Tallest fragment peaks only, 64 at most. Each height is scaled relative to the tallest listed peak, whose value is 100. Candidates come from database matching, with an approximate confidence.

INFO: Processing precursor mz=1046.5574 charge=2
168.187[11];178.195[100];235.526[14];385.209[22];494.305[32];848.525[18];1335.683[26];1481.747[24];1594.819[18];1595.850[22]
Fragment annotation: 494.305 y4, 1481.747 y14, 1594.819 y15 +L, 385.209 b4, 1335.683 y12-H2O
Matches:
1. ALAEILGADLQMLSGDPHLK (0.60)
2. something else (0.40)
Observed mass: 2091.100 Da

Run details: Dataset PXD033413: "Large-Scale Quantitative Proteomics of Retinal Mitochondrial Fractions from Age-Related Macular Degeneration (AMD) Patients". Sampled organism(s): Homo sapiens. Sample conditions: material: retinal pigment epithelium, organelle-enriched fraction; clinical group: early AMD (Minnesota Grading System stage 2). enzyme=trypsin. Spectrometer: Orbitrap Fusion Lumos.